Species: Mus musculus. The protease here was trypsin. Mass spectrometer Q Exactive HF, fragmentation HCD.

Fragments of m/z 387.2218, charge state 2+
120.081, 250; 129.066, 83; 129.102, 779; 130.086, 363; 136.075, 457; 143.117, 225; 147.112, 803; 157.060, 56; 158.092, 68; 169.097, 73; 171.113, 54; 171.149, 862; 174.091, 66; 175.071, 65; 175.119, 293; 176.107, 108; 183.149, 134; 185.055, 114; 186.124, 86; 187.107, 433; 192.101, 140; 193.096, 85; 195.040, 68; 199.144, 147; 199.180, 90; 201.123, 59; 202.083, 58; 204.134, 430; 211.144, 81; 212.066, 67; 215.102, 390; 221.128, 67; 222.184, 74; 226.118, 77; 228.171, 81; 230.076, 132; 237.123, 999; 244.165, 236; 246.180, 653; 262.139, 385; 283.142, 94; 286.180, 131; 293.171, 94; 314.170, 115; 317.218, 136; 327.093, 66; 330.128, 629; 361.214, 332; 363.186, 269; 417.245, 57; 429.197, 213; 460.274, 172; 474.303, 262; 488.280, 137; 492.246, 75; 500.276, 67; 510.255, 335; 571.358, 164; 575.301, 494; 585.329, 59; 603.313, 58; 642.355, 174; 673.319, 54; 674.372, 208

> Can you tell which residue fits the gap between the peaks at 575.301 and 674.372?
Gap 99.071: valine (V), residue mass 99.068.

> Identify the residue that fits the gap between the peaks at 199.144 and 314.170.
Gap of 115.026 observed, consistent with residue mass 115.027 for aspartate (D).

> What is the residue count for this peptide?
7 residues long.

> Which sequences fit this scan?
VVDVDVK [near certain]

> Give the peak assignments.
| m/z | ion |
|---|---|
| 129.10 | y1-18 |
| 130.09 | y1-17 |
| 147.11 | y1 |
| 171.15 | a2 |
| 199.14 | b2 |
| 228.17 | y2-18 |
| 246.18 | y2 |
| 314.17 | b3 |
| 330.13 | internal-DVD |
| 429.20 | internal-VDVD |
| 460.27 | y4 |
| 510.26 | b5-18 |
| 575.30 | y5 |
| 674.37 | y6 |

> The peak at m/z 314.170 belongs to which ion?
For m/z 314.170, the assignment is b3: the first 3 residues (VVD), charge 1+.